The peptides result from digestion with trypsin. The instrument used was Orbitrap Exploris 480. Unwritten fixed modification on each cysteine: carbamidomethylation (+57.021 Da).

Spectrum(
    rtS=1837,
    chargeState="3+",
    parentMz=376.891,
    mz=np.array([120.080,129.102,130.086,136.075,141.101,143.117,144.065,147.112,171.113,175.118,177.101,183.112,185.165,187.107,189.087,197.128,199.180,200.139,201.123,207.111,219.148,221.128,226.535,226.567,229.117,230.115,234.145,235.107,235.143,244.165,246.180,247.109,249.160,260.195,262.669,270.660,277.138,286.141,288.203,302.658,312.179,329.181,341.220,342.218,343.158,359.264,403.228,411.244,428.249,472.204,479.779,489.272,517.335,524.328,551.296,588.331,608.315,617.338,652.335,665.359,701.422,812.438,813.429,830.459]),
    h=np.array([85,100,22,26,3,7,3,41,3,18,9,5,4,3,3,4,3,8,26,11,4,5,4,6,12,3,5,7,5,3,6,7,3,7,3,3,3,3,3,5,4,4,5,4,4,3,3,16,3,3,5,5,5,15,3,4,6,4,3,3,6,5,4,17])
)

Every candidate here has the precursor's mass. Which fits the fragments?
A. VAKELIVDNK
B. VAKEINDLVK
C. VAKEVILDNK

Candidate B, VAKEINDLVK. b and y ions that find a matching peak: 7 for A, 9 for B and 7 for C.

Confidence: almost certain
Fragment matches: [(129.102, "y1-H2O"), (130.086, "y1-NH3"), (141.101, "b3-H2O++"), (143.117, "a2"), (147.112, "y1"), (171.113, "b2"), (246.180, "y2"), (329.181, "AKE internal"), (343.158, "IND internal"), (359.264, "y3"), (428.249, "b4"), (472.204, "EIND internal"), (479.779, "y8++"), (588.331, "y5"), (701.422, "y6"), (813.429, "y7-NH3"), (830.459, "y7")]